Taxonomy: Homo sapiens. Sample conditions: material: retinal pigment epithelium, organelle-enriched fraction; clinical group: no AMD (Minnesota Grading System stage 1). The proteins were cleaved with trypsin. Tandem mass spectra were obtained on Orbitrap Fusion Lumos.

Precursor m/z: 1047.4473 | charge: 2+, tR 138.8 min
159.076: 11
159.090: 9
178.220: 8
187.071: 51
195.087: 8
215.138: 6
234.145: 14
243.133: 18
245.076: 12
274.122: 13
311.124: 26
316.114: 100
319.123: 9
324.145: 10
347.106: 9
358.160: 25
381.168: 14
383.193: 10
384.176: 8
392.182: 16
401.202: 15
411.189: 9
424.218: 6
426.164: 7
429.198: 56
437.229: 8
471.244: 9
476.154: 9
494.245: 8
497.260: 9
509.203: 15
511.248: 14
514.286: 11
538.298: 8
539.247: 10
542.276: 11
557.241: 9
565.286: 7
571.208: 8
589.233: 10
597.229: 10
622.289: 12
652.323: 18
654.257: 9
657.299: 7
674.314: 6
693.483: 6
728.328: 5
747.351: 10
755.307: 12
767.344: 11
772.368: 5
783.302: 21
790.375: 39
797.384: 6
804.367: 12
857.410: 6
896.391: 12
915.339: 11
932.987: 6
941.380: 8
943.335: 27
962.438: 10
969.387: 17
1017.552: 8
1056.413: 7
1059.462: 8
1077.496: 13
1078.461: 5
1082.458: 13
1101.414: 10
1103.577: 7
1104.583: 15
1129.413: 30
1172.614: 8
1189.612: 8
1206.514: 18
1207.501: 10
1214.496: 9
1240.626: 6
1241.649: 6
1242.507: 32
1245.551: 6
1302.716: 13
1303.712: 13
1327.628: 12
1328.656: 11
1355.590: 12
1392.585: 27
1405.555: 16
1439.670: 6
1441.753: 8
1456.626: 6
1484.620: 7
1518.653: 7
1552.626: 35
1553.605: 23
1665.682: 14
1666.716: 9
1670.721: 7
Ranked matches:
#1 ADELLC(cam)WEDSAGHWLYE | 0.99
Mass error: -1.7 ppm | Explained intensity: 38% | Bonds covered: 12 of 16 | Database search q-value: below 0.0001 | Protein: Nucleoside diphosphate kinase 3 (NME3, Q13232) | Species: Homo sapiens | Observed mass: 2092.880 Da
What each peak is: 159.076 [a2]; 159.090 [immonium W]; 187.071 [b2]; 311.124 [y2]; 316.114 [b3]; 358.160 [internal DEL]; 381.168 [internal GHW]; 401.202 [a4]; 411.189 [b4-H2O]; 429.198 [b4]; 437.229 [internal HWL]; 471.244 [internal DELL]; 514.286 [a5]; 542.276 [b5]; 747.351 [y5]; 804.367 [y6]; 857.410 [y7-H2O]; 962.438 [y8]; 1059.462 [y9-H2O]; 1206.514 [y10]; 1392.585 [y11]; 1456.626 [a13]; 1484.620 [b13]; 1552.626 [y12]; 1665.682 [y13]; 1670.721 [b14]